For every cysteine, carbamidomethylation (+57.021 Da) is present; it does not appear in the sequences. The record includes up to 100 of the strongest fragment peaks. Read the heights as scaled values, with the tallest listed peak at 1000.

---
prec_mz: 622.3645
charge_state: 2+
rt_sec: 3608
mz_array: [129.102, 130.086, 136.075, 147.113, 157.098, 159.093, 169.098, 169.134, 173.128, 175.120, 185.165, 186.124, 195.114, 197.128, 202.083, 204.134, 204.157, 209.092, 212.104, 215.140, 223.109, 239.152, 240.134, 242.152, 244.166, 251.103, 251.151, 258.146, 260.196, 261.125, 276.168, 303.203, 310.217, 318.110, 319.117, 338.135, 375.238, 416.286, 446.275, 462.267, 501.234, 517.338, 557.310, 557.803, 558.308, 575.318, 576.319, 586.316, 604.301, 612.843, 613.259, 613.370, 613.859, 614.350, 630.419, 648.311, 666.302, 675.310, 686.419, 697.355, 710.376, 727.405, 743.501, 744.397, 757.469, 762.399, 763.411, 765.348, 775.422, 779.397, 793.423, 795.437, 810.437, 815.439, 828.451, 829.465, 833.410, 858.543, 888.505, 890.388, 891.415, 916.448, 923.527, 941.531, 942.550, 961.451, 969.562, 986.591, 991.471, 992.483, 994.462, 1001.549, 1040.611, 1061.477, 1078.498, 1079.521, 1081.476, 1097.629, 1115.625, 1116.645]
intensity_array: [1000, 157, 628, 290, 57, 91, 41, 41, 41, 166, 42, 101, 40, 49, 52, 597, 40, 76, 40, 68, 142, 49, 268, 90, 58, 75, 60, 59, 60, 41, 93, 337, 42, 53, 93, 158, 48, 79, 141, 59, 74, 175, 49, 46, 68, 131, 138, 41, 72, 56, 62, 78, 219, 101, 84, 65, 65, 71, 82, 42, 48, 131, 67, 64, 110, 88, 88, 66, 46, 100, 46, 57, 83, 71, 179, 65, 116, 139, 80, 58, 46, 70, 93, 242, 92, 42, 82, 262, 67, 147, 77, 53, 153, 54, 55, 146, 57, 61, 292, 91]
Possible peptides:
  KEQDLITIVGK (prob. 99%)
Modifications: none; Calculated mass: 1242.7184 Da; Error: -3.1 ppm; Bond coverage: 10 of 10; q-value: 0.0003; Source protein: Vigilin (Hdlbp, G3H4V0); Residues: 769-779; Cleavage: one end was not made by the enzyme; Order taken from the database: none
Interpreted peaks: 129.102 -> y1-H2O; 130.086 -> y1-NH3; 147.113 -> y1; 186.124 -> y2-H2O; 204.134 -> y2; 240.134 -> b2-H2O; 258.146 -> b2; 303.203 -> y3; 416.286 -> y4; 462.267 -> b8-H2O(2+); 501.234 -> b4; 517.338 -> y5; 558.308 -> y10(2+); 613.370 -> p-H2O(2+); 613.859 -> p-NH3(2+); 630.419 -> y6; 710.376 -> b6-NH3; 727.405 -> b6; 743.501 -> y7; 810.437 -> b7-H2O; 828.451 -> b7; 858.543 -> y8; 923.527 -> b8-H2O; 941.531 -> b8; 969.562 -> y9-NH3; 986.591 -> y9; 1040.611 -> b9; 1097.629 -> b10; 1115.625 -> y10

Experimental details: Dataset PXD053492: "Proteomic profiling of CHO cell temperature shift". Taxonomy: Cricetulus griseus. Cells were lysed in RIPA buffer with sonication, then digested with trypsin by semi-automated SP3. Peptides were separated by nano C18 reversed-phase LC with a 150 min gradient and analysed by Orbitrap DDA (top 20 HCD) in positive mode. Conditions of this sample: strain: CHO-K1 (monoclonal antibody producing); material: cells; medium: SFM-II; treatment: temperature shift to 31 °C. Proteolysis was carried out with trypsin. Run on Orbitrap Eclipse, fragmented with HCD.